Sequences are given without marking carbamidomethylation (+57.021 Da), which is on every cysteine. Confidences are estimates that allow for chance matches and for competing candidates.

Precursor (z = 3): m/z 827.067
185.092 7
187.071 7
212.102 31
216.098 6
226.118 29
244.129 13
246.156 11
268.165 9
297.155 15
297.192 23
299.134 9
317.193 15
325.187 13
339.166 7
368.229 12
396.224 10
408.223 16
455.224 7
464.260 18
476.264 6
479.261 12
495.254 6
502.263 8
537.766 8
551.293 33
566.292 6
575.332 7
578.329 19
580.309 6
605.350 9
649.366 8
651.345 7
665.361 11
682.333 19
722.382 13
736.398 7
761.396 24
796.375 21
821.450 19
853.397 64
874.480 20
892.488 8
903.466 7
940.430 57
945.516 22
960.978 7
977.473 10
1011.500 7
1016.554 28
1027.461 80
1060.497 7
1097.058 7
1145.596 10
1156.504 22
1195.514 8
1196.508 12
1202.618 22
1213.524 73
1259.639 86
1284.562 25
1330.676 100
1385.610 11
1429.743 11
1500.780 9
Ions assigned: 1027.46 (y10); 1213.52 (y12); 853.40 (y8); 940.43 (y9); 551.29 (y5); 212.10 (internal PN); 226.12 (b3-H2O); 1284.56 (y13); 1156.50 (y11); 796.38 (y7); 874.48 (b10-H2O); 578.33 (internal PNPVAV); 821.45 (b9); 682.33 (y6); 464.26 (y4); 408.22 (internal PNPV); 317.19 (y3); 722.38 (b8); 244.13 (b3); 479.26 (internal PNPVA); 1196.51 (y12-NH3); 1385.61 (y14); 246.16 (y2); 268.17 (internal PVA); 299.13 (internal SPN); 1195.51 (y12-H2O); 892.49 (b10); 185.09 (internal SP); 187.07 (internal GE); 651.35 (b7); 455.22 (b5)
Potential peptides:
1. GVSPNPVAVATTTAGESSGNMSFAAR [99%]
Calculated mass: 2478.1809 Da; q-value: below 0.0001; Protein: Acid phosphatase-like protein (CTHT_0038450, G0S8K9); Taxon: Chaetomium thermophilum; Precursor neutral mass: 2478.179 Da; Stretches of unproven order: G1-S3, P4-N5, P6-V7, A25-R26

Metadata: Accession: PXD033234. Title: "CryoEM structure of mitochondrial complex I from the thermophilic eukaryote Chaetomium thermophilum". The biological material was derived from Thermochaetoides thermophila. The sample: material: purified mitochondrial complex I. Digestion of the proteins employed trypsin. Fragmentation: HCD; instrument: Orbitrap Fusion Lumos.